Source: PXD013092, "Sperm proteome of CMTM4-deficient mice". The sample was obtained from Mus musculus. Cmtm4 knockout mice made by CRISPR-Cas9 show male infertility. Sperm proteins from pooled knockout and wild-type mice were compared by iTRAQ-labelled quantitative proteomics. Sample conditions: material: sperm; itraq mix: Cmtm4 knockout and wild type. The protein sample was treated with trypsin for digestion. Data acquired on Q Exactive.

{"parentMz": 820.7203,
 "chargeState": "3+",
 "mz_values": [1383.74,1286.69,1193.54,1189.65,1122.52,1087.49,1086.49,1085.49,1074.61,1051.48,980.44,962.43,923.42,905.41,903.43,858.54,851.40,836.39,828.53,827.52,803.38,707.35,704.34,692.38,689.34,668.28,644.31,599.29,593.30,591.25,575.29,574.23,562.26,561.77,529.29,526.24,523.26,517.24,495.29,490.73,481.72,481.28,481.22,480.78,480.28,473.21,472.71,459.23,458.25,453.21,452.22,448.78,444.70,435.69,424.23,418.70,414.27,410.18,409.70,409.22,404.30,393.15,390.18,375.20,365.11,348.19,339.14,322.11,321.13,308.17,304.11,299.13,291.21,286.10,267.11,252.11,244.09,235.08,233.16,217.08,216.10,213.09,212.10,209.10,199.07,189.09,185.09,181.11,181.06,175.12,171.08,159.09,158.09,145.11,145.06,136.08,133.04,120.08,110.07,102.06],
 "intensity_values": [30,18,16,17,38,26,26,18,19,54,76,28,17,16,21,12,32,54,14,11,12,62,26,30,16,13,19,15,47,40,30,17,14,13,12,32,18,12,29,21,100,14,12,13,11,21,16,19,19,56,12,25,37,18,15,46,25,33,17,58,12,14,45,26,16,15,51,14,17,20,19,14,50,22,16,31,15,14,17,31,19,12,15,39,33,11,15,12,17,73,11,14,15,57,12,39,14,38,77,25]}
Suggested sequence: [+144.1021]-YTPSNESGAAASESLFISNHAY
Conf.: very high
Formula: C105[13C]3H158N27[15N]O38 | Backbone bonds with an ion: 14 of 21 | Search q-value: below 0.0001 | Neutral mass: 2459.139 Da | Order not shown by the fragments: P3-S4, S12-L15, S18-N19, H20-Y22
Marked peaks: 102.06 [immonium E] | 110.07 [immonium H] | 120.08 [immonium F] | 136.08 [immonium Y] | 145.11 [tag ion] | 216.10 [int. SGA] | 286.10 [int. SES-H2O] | 299.13 [int. PSN] | 304.11 [int. SES] | 308.17 [b1] | 321.13 [int. SNH-H2O] | 339.14 [int. SNH] | 348.19 [int. SLF] | 390.18 [y3] | 409.22 [b2] | 410.18 [int. SNHA] | 574.23 [y5-NH3] | 575.29 [b4-H2O] | 591.25 [y5] | 593.30 [b4] | 689.34 [b5-H2O] | 704.34 [y6] | 707.35 [b5] | 836.39 [b6] | 851.40 [y7] | 905.41 [b7-H2O] | 923.42 [b7] | 962.43 [b8-H2O] | 980.44 [b8] | 1051.48 [b9] | 1122.52 [b10] | 1193.54 [b11]